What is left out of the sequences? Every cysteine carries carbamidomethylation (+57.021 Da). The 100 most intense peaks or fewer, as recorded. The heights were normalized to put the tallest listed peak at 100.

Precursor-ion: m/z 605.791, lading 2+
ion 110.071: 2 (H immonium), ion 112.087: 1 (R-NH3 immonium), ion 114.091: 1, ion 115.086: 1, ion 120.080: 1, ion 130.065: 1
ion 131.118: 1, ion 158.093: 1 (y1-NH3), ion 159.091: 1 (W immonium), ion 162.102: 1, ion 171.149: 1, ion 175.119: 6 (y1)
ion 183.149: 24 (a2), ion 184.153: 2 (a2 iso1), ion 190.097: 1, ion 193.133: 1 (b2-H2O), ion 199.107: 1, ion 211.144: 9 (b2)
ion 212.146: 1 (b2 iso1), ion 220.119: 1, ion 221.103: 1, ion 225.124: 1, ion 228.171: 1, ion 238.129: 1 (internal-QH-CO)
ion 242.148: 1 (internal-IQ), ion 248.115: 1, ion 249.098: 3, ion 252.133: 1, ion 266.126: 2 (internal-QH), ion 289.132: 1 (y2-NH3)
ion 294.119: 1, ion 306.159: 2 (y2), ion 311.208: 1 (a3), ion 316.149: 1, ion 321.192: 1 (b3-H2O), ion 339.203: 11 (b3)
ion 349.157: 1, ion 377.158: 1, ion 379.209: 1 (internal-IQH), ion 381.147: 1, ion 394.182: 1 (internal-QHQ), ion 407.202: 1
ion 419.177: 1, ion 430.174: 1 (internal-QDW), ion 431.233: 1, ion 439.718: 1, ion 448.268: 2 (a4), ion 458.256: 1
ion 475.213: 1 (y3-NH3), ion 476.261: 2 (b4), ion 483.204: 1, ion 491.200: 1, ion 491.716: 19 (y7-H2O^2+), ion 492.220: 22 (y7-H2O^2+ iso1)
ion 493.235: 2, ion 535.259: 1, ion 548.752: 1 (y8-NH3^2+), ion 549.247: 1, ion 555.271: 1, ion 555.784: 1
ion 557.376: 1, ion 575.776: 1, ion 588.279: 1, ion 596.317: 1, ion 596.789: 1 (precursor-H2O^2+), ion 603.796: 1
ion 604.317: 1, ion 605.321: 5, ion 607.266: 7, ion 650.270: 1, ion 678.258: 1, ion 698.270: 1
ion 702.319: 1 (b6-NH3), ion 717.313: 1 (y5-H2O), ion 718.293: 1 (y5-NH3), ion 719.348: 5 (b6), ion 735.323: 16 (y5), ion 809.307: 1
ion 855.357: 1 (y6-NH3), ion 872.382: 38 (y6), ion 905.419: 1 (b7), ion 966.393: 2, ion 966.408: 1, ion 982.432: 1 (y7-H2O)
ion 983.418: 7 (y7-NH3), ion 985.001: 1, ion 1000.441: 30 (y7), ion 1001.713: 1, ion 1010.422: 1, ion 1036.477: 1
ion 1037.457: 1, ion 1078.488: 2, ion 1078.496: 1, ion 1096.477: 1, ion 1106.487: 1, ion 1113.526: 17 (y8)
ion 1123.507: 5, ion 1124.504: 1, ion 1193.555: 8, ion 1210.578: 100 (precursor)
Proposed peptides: {"PIQHQDWMR": "almost certain"}
Formula: C53H79N17O14S; Calculated monoisotopic mass: 1209.5713 Da; Cleavages seen: 7 of 8; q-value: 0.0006; Order taken from the database: Q5-D6

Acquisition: The sample comes from Homo sapiens. The sample: strain: HEK293T; material: cell lysate immunoprecipitate; genotype: overexpression of tagged ZMYND8, ubiquitin and SPOP. The sample was digested using trypsin. Instrument = LTQ Orbitrap Elite. Processing: isotope clusters collapsed and converted to charge 1; other peaks left as measured.